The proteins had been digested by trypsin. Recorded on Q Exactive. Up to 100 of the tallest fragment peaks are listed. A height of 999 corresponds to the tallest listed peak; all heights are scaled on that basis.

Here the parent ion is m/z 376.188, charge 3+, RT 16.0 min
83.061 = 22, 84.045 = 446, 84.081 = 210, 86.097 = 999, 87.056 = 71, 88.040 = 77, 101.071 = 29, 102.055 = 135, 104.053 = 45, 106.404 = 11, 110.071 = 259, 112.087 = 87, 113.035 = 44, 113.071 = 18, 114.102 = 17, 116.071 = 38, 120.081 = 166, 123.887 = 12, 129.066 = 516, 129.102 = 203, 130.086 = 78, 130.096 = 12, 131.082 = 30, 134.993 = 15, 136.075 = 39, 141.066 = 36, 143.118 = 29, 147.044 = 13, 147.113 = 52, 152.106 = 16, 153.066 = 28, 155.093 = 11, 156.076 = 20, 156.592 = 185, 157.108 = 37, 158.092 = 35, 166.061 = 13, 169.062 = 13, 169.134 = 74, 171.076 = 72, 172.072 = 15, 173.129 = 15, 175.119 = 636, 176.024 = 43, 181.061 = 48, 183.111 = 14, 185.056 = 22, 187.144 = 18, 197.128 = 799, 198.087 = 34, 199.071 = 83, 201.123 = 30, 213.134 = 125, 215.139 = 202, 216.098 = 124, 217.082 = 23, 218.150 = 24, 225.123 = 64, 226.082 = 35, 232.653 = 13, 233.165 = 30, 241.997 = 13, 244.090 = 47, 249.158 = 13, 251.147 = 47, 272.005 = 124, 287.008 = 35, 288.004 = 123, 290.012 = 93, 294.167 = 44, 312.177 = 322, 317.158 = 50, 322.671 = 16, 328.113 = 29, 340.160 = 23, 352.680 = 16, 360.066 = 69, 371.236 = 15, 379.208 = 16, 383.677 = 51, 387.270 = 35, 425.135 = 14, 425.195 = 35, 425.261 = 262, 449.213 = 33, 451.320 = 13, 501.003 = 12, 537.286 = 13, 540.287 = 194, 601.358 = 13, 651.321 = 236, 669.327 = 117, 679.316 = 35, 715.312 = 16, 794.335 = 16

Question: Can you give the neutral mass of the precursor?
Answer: 1125.542 Da, obtained as 3 × (m/z − 1.00728).

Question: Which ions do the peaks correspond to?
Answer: y1 (175.119), y2 (312.177), y2(2+) (156.592), y3 (425.261), y3(2+) (213.134), y4 (540.287), y5 (669.327), y1-18 (157.108), y1-17 (158.092), y2-18 (294.167), y5-18 (651.321), y6-17(2+) (383.677), b2-18 (225.123), a1 (102.055), a2 (215.139), int TN-18 (198.087), int TN (216.098), int NE-18 (226.082), int NE (244.090), int IH (251.147), imm E-18 (84.045), imm L/I (86.097), imm N (87.056), imm D (88.040), imm H (110.071), imm R-17 (112.087)

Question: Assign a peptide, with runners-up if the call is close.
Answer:
1. EITNEDIHR (prob. 0.99)

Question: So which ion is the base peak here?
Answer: Ion: imm L/I. m/z: 86.097. Corresponds to the immonium ion of leucine or isoleucine.